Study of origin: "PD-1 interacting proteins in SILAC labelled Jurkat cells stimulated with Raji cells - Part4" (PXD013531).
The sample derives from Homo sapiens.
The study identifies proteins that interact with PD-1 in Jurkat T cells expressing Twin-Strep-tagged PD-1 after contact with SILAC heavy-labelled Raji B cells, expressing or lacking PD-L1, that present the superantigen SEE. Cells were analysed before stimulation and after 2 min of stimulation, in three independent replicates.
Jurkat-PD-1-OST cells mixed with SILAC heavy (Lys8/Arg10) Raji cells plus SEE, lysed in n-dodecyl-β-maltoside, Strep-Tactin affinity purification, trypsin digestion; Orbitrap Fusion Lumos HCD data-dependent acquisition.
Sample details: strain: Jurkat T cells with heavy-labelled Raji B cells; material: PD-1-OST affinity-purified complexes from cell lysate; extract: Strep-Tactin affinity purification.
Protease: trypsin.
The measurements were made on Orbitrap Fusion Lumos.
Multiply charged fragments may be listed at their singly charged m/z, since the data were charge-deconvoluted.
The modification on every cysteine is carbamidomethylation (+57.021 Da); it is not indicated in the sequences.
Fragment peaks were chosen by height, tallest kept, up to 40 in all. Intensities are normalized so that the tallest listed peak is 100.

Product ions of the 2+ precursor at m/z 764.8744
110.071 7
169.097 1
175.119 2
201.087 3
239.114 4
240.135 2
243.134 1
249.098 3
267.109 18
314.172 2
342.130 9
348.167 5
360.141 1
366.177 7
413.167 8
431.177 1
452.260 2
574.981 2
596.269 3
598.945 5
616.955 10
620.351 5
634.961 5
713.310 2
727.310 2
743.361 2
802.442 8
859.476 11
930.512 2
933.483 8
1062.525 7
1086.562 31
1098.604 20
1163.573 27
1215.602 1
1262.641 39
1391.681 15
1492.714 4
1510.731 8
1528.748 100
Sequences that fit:
* HEVTEMGQEVTLR | secure, 99%
Modified residues: none
Elemental formula: C63H105N19O23S
Intensity explained: 65%
Bond coverage: 7 of 12
Identified fragments: 1528.748 = p; 1262.641 = y11; 1163.573 = y10; 267.109 = b2; 1391.681 = y12; 933.483 = y8; 802.442 = y7; 110.071 = immonium H; 1062.525 = y9; 366.177 = b3; 348.167 = b3-H2O; 239.114 = a2; 249.098 = b2-H2O; 596.269 = b5; 727.310 = b6; 175.119 = y1